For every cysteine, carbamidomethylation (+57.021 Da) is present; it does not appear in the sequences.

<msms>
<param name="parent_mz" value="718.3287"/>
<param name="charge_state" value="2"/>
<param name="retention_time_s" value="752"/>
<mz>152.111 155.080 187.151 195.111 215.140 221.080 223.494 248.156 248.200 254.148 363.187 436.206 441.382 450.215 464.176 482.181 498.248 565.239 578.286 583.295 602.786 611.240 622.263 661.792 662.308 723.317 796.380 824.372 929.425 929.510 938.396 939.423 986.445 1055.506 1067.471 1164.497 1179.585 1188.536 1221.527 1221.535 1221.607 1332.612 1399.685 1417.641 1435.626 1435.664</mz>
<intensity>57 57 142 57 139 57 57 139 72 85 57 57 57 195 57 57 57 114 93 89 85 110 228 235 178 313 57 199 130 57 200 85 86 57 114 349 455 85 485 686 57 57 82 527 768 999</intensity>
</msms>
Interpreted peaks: {"248.16": "y2+", "363.19": "y3+", "450.22": "y4+", "565.24": "y5+", "622.26": "y6+", "723.32": "y7+", "824.37": "y8+", "938.40": "y9+", "1067.47": "y10+", "1164.50": "y11+", "1221.53": "y12+", "661.79": "y13++", "215.14": "b2+", "498.25": "b5+", "986.45": "b10+", "1188.54": "b12+", "254.15": "b3-H2O+", "796.38": "b8-H2O+", "1055.51": "b11-H2O+", "187.15": "a2+", "1435.66": "p+"}
Likeliest peptide: LTGPENTTGDSDTK
Chance of being right: 99%
Modifications: none | Mass error: -3.2 ppm | Intensity explained: 52% | Protein match: Transporter, major facilitator family protein (X801_03942, A0A1S8X0M9) | Protein positions: 263-276 | Organism: Opisthorchis viverrini | Observed mass: 1434.643 Da

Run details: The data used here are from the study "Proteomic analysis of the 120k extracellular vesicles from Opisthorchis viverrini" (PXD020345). Sample: Opisthorchis viverrini. Conditions of this sample: material: 120k extracellular vesicles from adult worm excretory/secretory products; medium: RPMI 1640 with 1% glucose; extract: intravesicular cargo proteins (sonication release); fraction: gel slice 2. Peptides were produced with trypsin as the protease. Instrument for these spectra: TripleTOF 6600.